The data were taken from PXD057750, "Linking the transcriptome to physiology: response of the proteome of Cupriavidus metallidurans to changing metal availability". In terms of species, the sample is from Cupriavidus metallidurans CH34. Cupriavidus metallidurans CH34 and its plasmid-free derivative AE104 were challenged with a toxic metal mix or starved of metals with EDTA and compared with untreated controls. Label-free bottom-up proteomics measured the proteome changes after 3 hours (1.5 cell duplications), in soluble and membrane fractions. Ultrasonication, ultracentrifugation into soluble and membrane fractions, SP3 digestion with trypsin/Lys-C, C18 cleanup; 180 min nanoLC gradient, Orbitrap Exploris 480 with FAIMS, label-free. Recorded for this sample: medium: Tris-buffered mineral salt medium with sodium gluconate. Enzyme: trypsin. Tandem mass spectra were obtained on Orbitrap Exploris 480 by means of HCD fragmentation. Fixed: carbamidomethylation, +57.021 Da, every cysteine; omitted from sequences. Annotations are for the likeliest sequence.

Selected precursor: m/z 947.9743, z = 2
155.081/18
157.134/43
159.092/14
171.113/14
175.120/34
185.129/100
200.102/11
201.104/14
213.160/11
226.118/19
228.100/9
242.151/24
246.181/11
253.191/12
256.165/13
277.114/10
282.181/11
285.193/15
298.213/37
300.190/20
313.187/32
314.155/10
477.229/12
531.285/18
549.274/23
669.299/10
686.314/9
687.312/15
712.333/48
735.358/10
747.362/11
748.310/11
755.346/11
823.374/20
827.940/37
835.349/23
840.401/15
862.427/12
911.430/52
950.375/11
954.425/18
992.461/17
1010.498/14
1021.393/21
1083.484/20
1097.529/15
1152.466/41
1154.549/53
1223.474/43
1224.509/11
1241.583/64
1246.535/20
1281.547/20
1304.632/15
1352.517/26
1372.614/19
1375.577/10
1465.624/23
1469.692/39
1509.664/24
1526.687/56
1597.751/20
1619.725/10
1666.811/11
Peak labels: 246.181 = y2 +VK; 549.274 = y5 +GDM; 712.333 = y6 +Y; 911.430 = y8 +AQ; 1010.498 = y9 +V; 1097.529 = y10 +S; 1154.549 = y11 +G; 1241.583 = y12 +S; 1372.614 = y13 +M; 1526.687 = y15 +GP; 185.129 = b2 +IA; 298.213 = b3 +I; 1509.664 = y15-NH3; 755.346 = y15-NH3++; 157.134 = a2; 155.081 = int. GP; 171.113 = int. VA; 200.102 = int. AQ; 226.118 = int. AGP; 242.151 = int. IAG; 256.165 = int. AIA; 313.187 = int. AIAG
Call: IAIAGPMSGSVAQYGDMVK, very high
Modified residues: none
Molecular formula: C82H135N21O26S2
Intensity explained: 49%
Cleavages seen: 12 of 18
Protein: Leucine/isoleucine/valine transporter subunit, periplasmic-binding component of ABC superfamily (livK1, Q1LKG9)
Location: 33-51
Species: Cupriavidus metallidurans
Order not fixed by the main ion series: I1-A2, G5-P6, A12-Q13, G15-M17, V18-K19